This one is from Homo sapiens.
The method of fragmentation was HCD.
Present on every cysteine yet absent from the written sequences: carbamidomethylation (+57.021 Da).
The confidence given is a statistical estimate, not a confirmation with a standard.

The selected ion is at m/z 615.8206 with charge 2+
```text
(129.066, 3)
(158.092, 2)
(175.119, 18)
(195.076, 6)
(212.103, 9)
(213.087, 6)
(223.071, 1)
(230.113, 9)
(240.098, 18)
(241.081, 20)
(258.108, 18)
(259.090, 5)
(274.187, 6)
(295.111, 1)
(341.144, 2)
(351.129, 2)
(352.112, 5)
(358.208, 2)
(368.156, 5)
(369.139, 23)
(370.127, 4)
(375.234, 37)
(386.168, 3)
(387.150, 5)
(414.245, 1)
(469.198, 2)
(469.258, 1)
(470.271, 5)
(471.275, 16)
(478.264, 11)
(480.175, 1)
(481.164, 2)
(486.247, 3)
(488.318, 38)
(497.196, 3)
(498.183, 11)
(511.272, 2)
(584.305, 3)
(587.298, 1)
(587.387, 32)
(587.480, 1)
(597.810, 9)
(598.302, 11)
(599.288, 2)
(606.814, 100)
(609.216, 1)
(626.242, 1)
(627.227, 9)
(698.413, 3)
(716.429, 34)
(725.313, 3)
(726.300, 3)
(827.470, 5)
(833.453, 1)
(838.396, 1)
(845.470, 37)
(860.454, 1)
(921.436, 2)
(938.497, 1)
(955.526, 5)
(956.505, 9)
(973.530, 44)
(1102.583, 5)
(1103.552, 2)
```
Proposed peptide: QEQEEVITVR
Match probability: 99%
Elemental formula: C51H87N15O20; Calculated mass: 1229.6252 Da; Precursor error: +1.2 ppm; Share of listed intensity explained: 81%; Protein match: Sorting nexin-11 (SNX11, Q9Y5W9); Residues: 11-20; Species: Homo sapiens; Measured neutral mass: 1229.627 Da
Annotated peaks:
606.814	precursor-H2O²⁺
973.530	y(8)
488.318	y(4)
845.470	y(7)
375.234	y(3)
716.429	y(6)
587.387	y(5)
369.139	b(3)-NH3
241.081	b(2)-NH3
258.108	b(2)
175.119	y(1)
240.098	b(2)-H2O
498.183	b(4)-NH3
478.264	y(8)-H2O²⁺
956.505	y(8)-NH3
627.227	b(5)-NH3
230.113	a(2)
274.187	y(2)
259.090	int. EE
955.526	y(8)-H2O
387.150	int. EQE
368.156	b(3)-H2O
386.168	b(3)
497.196	b(4)-H2O
725.313	b(6)-H2O
698.413	y(6)-H2O
726.300	b(6)-NH3
158.092	y(1)-NH3
358.208	y(3)-NH3
626.242	b(5)-H2O
838.396	b(7)-H2O